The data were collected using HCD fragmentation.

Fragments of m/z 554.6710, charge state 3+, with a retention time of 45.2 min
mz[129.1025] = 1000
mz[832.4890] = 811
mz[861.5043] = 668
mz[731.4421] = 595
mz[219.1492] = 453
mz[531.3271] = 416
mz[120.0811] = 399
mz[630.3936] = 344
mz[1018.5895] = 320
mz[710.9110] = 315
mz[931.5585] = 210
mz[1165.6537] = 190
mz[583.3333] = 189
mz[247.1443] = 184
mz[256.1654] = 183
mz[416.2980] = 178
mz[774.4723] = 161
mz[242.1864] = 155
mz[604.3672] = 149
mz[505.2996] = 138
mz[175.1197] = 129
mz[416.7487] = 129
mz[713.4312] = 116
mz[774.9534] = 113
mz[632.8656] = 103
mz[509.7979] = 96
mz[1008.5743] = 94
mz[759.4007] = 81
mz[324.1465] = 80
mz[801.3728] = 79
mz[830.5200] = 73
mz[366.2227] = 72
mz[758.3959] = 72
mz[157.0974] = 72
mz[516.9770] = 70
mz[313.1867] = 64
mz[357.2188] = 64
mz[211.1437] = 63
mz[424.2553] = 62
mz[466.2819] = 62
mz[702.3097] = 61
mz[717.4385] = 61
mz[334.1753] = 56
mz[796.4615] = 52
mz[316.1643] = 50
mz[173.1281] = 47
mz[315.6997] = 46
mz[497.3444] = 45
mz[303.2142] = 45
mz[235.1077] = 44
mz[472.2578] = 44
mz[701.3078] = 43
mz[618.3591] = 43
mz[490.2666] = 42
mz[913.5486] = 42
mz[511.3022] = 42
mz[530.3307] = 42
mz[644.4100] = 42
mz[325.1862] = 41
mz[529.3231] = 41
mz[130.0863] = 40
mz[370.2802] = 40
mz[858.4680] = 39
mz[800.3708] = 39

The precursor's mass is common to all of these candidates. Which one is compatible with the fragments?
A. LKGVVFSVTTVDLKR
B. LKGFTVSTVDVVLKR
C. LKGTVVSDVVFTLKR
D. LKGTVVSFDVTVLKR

Final answer: A, LKGVVFSVTTVDLKR. b and y ions matched: 23 for A, 6 for B, 6 for C and 9 for D.

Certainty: firm
Labelled peaks:
120.0811	imm. F
129.1025	internal GV-CO
157.0974	internal GV
175.1197	y1
219.1492	internal VF-CO
235.1077	internal FS
242.1864	b2
247.1443	internal VF
256.1654	internal GVV
303.2142	y2
315.6997	y5^2+
316.1643	internal VFS-H2O
334.1753	internal VFS
357.2188	b7-H2O^2+
366.2227	b7^2+
416.2980	y3
416.7487	y7^2+
466.2819	b9^2+
497.3444	b5
509.7979	y9^2+
516.9770	y14^3+
531.3271	y4
583.3333	y10^2+
630.3936	y5
632.8656	y11^2+
644.4100	b6
710.9110	y13^2+
713.4312	b7-H2O
731.4421	b7
774.9534	y14^2+
830.5200	b8
832.4890	y7
913.5486	b9-H2O
931.5585	b9
1018.5895	y9
1165.6537	y10